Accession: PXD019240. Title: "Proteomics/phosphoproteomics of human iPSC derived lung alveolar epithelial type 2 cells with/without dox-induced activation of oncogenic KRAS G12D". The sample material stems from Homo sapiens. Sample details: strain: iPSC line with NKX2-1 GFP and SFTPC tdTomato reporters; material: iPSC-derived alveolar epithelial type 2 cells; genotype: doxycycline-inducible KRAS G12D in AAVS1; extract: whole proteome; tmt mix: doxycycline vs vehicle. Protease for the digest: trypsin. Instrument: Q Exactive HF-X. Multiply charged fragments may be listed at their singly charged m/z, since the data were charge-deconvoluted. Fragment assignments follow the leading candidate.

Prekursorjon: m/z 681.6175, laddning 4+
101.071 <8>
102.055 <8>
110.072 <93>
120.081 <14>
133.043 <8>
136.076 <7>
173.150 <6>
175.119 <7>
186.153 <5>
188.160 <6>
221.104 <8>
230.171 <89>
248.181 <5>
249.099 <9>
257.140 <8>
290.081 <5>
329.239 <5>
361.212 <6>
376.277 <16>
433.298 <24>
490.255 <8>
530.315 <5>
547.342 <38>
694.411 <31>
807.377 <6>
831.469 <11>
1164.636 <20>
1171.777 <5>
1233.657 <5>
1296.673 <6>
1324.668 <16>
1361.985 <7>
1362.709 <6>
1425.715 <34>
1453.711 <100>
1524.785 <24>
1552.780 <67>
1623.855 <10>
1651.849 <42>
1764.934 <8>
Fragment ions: 376.28 (y1 +K[+229.1629]) | 433.30 (y2 +G) | 547.34 (y3 +N) | 694.41 (y4 +F) | 831.47 (y5 +H) | 361.21 (b1 +[+229.1629]-M) | 490.26 (b2 +E) | 807.38 (b5 +STE) | 1164.64 (b6 +K[+229.1629]) | 1324.67 (b7 +C[+57.0215]) | 1453.71 (b8 +E) | 1552.78 (b9 +V) | 1651.85 (b10 +V) | 1764.93 (b11 +I) | 530.32 (y3-17) | 1296.67 (a7) | 1425.72 (a8) | 1524.79 (a9) | 1623.86 (a10) | 290.08 (internal-C[+57.0215]E) | 101.07 (Imm-Q) | 102.06 (Imm-E) | 110.07 (Imm-H) | 120.08 (Imm-F) | 133.04 (Imm-C(cam)) | 230.17 (cleaved tag)
Leading candidate: [+229.1629]-MESTEK[+229.1629]C[+57.0215]EVVIQHFNGK[+229.1629]
P(correct): 0.99
Other contenders: -
Mass error: +0.7 ppm
Share of listed intensity explained: 89%
Backbone bonds with an ion: 14 of 16